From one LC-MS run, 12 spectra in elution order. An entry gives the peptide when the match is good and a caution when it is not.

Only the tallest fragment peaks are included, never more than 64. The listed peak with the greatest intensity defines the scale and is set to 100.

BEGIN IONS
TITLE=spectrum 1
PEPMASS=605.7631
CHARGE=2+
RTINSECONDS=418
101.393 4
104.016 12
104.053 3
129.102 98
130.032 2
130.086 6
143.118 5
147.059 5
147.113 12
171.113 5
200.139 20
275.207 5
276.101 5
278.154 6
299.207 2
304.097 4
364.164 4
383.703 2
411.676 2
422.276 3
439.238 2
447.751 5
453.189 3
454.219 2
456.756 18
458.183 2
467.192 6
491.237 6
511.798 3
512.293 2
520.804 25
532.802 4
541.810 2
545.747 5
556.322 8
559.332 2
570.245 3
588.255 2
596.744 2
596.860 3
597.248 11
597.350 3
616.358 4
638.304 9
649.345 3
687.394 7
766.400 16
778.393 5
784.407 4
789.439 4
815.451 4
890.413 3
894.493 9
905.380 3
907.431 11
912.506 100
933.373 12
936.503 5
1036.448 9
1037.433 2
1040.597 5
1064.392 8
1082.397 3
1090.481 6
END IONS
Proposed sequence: C[+71.0371]EEERSQMK
Reliability: 0.65
Interpreted peaks: {"104.053": "immonium M", "129.102": "y1-H2O", "130.086": "y1-NH3", "147.059": "a1", "147.113": "y1", "276.101": "a2", "278.154": "y2", "304.097": "b2", "454.219": "y7 2+", "458.183": "b7-H2O 2+", "467.192": "b7 2+", "597.248": "prec-NH3 2+", "649.345": "y5", "778.393": "y6", "905.380": "a7", "907.431": "y7", "933.373": "b7"}

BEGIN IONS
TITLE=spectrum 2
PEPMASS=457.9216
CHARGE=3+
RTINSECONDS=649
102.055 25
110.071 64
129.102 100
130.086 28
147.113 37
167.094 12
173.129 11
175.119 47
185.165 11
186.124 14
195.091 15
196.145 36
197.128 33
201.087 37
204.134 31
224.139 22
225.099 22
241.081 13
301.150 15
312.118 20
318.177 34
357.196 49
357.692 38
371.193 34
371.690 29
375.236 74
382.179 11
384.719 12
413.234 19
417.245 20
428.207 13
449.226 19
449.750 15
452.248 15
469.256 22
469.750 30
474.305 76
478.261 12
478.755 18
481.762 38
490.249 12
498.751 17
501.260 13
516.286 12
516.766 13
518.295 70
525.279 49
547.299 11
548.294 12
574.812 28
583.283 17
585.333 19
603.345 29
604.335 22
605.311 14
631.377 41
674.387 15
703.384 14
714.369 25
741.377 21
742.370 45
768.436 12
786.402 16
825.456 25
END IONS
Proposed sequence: none found

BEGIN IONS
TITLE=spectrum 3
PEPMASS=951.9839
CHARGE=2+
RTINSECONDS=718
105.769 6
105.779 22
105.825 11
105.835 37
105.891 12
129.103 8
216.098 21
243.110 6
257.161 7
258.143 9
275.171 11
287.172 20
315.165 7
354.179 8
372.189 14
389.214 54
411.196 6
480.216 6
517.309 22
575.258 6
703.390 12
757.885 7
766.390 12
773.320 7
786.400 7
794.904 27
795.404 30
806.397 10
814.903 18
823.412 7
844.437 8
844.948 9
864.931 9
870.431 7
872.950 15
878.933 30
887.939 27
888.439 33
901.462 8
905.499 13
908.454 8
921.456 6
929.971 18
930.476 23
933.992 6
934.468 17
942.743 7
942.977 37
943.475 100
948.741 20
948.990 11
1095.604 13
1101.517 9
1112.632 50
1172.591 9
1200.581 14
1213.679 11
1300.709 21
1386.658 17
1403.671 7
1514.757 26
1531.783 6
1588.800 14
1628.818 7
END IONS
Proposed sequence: TGGVGGC[+71.0371]STPGRVWKNQK
Reliability: 0.75
Interpreted peaks: {"129.103": "y1-H2O", "216.098": "b3", "243.110": "int NQ", "257.161": "y2-H2O", "258.143": "y2-NH3", "275.171": "y2", "287.172": "a4", "315.165": "b4", "354.179": "b5-H2O", "372.189": "b5", "389.214": "y3", "411.196": "b6-H2O", "517.309": "y4", "703.390": "y5", "757.885": "b15 2+", "766.390": "y13 2+", "773.320": "b9-H2O", "794.904": "y14 2+", "795.404": "y14 2+ isotope", "806.397": "b16-NH3 2+", "814.903": "b16 2+", "844.437": "y15 2+", "872.950": "y16 2+", "878.933": "b17 2+", "901.462": "y17 2+", "942.977": "prec-H2O 2+", "943.475": "prec-NH3 2+", "1095.604": "y9-NH3", "1101.517": "b12", "1112.632": "y9", "1172.591": "a13", "1200.581": "b13", "1213.679": "y10", "1300.709": "y11", "1386.658": "b14", "1514.757": "b15", "1531.783": "y13", "1588.800": "y14"}

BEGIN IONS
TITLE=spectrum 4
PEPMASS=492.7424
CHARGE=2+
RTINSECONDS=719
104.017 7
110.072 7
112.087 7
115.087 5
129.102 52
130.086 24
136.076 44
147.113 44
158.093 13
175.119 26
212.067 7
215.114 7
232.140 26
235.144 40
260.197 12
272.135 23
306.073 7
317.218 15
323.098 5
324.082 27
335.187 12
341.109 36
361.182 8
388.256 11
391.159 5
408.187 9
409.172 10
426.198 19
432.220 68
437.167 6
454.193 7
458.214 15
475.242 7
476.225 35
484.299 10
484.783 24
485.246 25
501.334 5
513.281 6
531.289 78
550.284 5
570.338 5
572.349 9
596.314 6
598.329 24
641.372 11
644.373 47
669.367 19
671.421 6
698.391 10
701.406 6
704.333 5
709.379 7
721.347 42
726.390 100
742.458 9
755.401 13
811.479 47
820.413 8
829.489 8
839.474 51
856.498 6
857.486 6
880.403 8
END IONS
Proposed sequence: NN[-17.0265]ELVAEGR
Reliability: 0.35
Close rivals: N[-17.0265]NELVAEGR, 0.35
Too few site-determining ions to place the modification firmly.
Interpreted peaks under the best match: {"112.087": "immonium R-NH3", "158.093": "y1-NH3", "175.119": "y1", "212.067": "b2", "215.114": "y2-NH3", "232.140": "y2", "323.098": "b3-H2O", "324.082": "b3-NH3", "341.109": "b3", "361.182": "y3", "426.198": "a4", "432.220": "y4", "437.167": "b4-NH3", "454.193": "b4", "513.281": "y5-H2O", "531.289": "y5", "644.373": "y6", "755.401": "y7-H2O"}

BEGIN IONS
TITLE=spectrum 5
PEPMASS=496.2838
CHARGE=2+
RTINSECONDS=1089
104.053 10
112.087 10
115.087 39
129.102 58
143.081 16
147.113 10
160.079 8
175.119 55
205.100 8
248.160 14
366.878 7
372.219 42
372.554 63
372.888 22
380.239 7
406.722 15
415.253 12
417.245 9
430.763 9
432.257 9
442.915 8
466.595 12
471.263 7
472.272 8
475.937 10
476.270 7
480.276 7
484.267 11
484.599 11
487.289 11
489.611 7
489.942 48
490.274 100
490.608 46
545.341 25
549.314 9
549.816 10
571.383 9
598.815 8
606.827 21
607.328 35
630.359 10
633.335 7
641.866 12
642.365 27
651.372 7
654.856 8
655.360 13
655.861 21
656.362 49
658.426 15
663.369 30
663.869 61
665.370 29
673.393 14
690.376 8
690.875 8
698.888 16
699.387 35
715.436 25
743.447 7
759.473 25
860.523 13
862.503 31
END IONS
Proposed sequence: MTTLLKER
Reliability: 0.90
Interpreted peaks: {"104.053": "immonium M", "112.087": "immonium R-NH3", "175.119": "y1", "205.100": "a2", "380.239": "y6 2+", "430.763": "y7 2+", "432.257": "y3", "545.341": "y4", "658.426": "y5", "759.473": "y6", "860.523": "y7"}

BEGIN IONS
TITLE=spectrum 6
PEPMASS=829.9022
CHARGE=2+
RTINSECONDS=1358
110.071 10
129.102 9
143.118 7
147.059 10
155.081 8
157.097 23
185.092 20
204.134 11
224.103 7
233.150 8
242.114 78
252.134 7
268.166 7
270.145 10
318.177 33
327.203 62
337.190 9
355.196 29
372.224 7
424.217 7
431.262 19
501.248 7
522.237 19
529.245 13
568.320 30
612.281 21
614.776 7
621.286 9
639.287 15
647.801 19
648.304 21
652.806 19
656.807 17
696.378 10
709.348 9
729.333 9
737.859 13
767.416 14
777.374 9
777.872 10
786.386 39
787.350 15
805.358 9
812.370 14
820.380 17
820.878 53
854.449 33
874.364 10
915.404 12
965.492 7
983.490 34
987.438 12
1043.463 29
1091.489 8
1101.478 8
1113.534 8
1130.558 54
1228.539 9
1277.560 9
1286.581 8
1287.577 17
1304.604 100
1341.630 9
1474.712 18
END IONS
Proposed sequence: SPGIC[+71.0371]FESAQHLNGK
Reliability: 0.90
Interpreted peaks: {"110.071": "immonium H", "129.102": "y1-H2O", "155.081": "int PG", "157.097": "a2", "185.092": "b2", "204.134": "y2", "224.103": "b3-H2O", "242.114": "b3", "268.166": "int PGI", "318.177": "y3", "327.203": "a4", "337.190": "b4-H2O", "355.196": "b4", "431.262": "y4", "501.248": "a5", "529.245": "b5", "568.320": "y5", "614.776": "b11 2+", "652.806": "y11 2+", "696.378": "y6", "709.348": "y12 2+", "737.859": "y13 2+", "767.416": "y7", "777.374": "y14-H2O 2+", "777.872": "y14-NH3 2+", "786.386": "y14 2+", "787.350": "b7-H2O", "805.358": "b7", "854.449": "y8", "983.490": "y9", "1091.489": "b10", "1113.534": "y10-NH3", "1130.558": "y10", "1228.539": "b11", "1287.577": "y11-NH3", "1304.604": "y11", "1341.630": "b12", "1474.712": "y13"}

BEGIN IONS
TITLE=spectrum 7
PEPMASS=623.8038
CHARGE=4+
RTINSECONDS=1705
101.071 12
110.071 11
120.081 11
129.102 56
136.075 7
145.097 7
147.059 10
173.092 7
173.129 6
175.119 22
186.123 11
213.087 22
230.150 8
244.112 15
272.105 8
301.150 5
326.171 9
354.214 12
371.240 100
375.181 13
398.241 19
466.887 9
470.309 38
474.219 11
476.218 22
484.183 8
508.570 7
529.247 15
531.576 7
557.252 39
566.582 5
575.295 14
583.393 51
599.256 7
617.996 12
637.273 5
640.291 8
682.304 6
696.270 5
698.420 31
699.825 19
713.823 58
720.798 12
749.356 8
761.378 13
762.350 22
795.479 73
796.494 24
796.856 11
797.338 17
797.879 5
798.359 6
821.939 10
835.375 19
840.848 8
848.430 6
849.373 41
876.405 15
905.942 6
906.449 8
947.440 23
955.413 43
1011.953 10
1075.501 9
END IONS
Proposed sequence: TKEDAHDYRYFPC[+71.0371]PDLVPVR
Reliability: 0.90
Interpreted peaks: {"110.071": "immonium H", "120.081": "immonium F", "136.075": "immonium Y", "175.119": "y1", "186.123": "y3 2+", "213.087": "int PD", "230.150": "b2", "244.112": "int PC[+71.0371]-CO", "272.105": "int PC[+71.0371]", "326.171": "int PDL", "354.214": "y3-NH3", "371.240": "y3", "398.241": "y7 2+", "470.309": "y4", "474.219": "b4", "476.218": "b11 3+", "484.183": "int PC[+71.0371]PD", "508.570": "b12 3+", "566.582": "b13 3+", "583.393": "y5", "637.273": "b15 3+", "640.291": "b10 2+", "698.420": "y6", "713.823": "b11 2+", "762.350": "b12 2+", "795.479": "y7", "797.338": "b7", "848.430": "y13 2+", "849.373": "b13 2+", "955.413": "b15 2+", "1011.953": "b16 2+"}

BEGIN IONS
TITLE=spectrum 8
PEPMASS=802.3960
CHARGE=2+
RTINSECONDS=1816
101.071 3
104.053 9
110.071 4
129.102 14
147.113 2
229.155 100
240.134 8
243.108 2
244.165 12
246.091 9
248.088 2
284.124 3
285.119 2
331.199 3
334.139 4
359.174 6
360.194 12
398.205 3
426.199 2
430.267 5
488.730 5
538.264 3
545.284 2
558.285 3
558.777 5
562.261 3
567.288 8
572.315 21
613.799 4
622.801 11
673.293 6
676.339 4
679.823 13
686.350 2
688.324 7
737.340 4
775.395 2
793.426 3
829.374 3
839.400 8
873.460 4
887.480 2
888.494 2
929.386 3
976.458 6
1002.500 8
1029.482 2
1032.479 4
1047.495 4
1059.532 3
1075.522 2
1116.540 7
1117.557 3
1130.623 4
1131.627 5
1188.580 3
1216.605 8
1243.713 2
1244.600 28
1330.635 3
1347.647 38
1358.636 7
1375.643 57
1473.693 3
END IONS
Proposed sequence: SGGTIRPGFEGGQMPL
Reliability: 0.99
Interpreted peaks: {"101.071": "immonium Q", "104.053": "immonium M", "229.155": "y2", "243.108": "int GGQ", "285.119": "b4-H2O", "334.139": "int GFE", "360.194": "y3", "398.205": "b5-H2O", "558.777": "b12 2+", "572.315": "b6", "613.799": "b13-H2O 2+", "622.801": "b13 2+", "688.324": "b14 2+", "873.460": "b9", "1002.500": "b10", "1032.479": "y10", "1059.532": "b11", "1116.540": "b12", "1188.580": "y11", "1216.605": "a13", "1244.600": "b13", "1347.647": "a14", "1375.643": "b14"}

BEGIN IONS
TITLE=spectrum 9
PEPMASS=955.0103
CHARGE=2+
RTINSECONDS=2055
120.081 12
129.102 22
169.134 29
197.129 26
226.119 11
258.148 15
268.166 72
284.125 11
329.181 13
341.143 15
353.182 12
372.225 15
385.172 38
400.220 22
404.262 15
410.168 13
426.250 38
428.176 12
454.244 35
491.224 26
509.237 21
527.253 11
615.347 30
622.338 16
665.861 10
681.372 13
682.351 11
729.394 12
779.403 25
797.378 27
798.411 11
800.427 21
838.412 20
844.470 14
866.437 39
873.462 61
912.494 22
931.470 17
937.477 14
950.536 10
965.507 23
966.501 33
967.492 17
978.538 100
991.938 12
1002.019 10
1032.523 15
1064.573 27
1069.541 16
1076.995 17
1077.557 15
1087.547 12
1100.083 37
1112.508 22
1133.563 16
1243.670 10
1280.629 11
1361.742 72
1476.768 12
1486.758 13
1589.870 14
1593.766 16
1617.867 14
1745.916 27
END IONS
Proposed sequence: LLHFC[+71.0371]PVPSWRRNGR
Reliability: 0.30
Interpreted peaks: {"120.081": "immonium F", "844.470": "y6", "978.538": "b8"}

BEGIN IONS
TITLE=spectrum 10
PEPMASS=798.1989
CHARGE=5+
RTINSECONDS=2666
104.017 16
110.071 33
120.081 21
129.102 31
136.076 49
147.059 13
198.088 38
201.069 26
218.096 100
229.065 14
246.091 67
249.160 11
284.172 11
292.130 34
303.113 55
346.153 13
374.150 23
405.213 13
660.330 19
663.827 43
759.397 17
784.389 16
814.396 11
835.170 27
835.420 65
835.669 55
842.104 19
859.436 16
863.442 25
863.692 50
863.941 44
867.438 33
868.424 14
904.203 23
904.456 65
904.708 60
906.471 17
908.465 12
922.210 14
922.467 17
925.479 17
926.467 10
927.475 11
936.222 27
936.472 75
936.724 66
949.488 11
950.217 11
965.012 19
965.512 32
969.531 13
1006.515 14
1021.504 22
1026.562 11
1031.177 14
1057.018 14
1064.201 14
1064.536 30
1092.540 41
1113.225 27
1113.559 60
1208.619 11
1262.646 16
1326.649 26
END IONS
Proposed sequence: AC[+71.0371]GAYLFVDMAHIAGLVAGGQHPNPVPHADFVSSTTHK
Reliability: 0.40
Interpreted peaks: {"110.071": "immonium H", "120.081": "immonium F", "129.102": "y1-H2O", "136.076": "immonium Y", "218.096": "a2", "246.091": "b2", "284.172": "y2", "292.130": "int GAY", "303.113": "b3", "346.153": "a4", "374.150": "b4", "405.213": "int GAYL", "660.330": "y6", "663.827": "y12 2+", "759.397": "y7", "784.389": "b23 3+", "842.104": "y25 3+", "867.438": "y16 2+", "906.471": "y8", "925.479": "y27 3+", "1021.504": "y9", "1031.177": "y30 3+", "1057.018": "y20 2+", "1064.201": "y31 3+", "1064.536": "y31 3+ isotope", "1092.540": "y10", "1113.225": "y32 3+", "1113.559": "y32 3+ isotope", "1262.646": "y25 2+", "1326.649": "y12"}

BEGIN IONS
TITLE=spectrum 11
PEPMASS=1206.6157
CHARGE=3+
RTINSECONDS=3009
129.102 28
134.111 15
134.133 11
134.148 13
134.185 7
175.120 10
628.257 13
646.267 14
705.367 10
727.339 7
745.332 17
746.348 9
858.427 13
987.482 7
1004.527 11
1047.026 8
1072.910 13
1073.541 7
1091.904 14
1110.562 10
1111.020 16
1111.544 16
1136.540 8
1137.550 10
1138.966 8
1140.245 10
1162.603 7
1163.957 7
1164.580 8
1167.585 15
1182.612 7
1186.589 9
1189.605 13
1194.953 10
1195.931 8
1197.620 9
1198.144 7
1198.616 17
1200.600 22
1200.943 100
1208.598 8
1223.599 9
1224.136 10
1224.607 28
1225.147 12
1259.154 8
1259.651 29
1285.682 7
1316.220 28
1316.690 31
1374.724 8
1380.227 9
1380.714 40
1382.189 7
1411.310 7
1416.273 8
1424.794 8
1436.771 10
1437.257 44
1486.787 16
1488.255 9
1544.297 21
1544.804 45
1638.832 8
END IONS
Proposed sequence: EASDKDVLELALIENLQREN[+0.9840]LSPLEEAAGYMR
Reliability: 0.35
Close rivals: EASDKDVLELALIENLQ[+0.9840]RENLSPLEEAAGYMR, 0.25; EASDKDVLELALIEN[+0.9840]LQRENLSPLEEAAGYMR, 0.25
Too few site-determining ions to place the modification firmly.
Interpreted peaks under the best match: {"175.120": "y1", "628.257": "b6-H2O", "646.267": "b6", "727.339": "b7-H2O", "745.332": "b7", "858.427": "b8", "987.482": "b9", "1111.020": "y19 2+", "1136.540": "y10", "1137.550": "y10 isotope", "1167.585": "y20 2+", "1189.605": "b21-NH3 2+", "1198.144": "b21 2+", "1200.600": "prec-H2O 3+", "1200.943": "prec-NH3 3+", "1223.599": "y11", "1224.136": "y21 2+", "1259.651": "y22 2+", "1380.714": "y24 2+", "1437.257": "y25 2+", "1486.787": "y26 2+", "1544.297": "y27 2+", "1544.804": "y27 2+ isotope"}

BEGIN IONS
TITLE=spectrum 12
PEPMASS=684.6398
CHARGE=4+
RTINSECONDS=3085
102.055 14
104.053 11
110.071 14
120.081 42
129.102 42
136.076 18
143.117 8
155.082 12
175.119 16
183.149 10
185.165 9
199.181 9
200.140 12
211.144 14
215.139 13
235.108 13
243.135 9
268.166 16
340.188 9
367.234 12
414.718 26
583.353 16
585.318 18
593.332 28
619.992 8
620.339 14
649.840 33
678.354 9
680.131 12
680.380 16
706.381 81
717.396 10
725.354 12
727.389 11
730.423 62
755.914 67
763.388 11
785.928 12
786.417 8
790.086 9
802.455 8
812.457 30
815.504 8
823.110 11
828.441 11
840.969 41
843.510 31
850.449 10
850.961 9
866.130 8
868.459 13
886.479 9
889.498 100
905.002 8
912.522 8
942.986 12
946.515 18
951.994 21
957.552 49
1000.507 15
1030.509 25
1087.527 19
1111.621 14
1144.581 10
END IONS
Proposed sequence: LRELAFLNPGLVIELIDEREAPAR as its M+1 isotope
Reliability: 0.99
Interpreted peaks: {"102.055": "immonium E", "120.081": "immonium F", "155.082": "int PG", "175.119": "y1", "215.139": "int EL-CO", "243.135": "int EL", "268.166": "int PGL", "367.234": "int PGLV", "414.718": "y7 2+", "583.353": "b5", "585.318": "y10 2+", "593.332": "y16 3+", "649.840": "y11 2+", "680.131": "prec-NH3 4+", "680.380": "prec-NH3 4+ isotope", "706.381": "y12 2+", "730.423": "b6", "755.914": "y13 2+", "812.457": "y14 2+", "840.969": "y15 2+", "843.510": "b7", "889.498": "y16 2+", "946.515": "y17 2+", "957.552": "b8", "1111.621": "b10"}

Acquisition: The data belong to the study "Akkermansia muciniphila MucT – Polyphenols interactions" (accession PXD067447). Taxon: Akkermansia muciniphila ATCC BAA-835. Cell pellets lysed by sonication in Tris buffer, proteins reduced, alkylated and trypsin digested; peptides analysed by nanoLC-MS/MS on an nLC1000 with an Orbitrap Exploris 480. The sample: strain: MucT (ATCC BAA-835); material: cells; medium: basal medium; treatment: vehicle control; time: 12 h. Protease: trypsin. Acquisition: HCD on Orbitrap Exploris 480.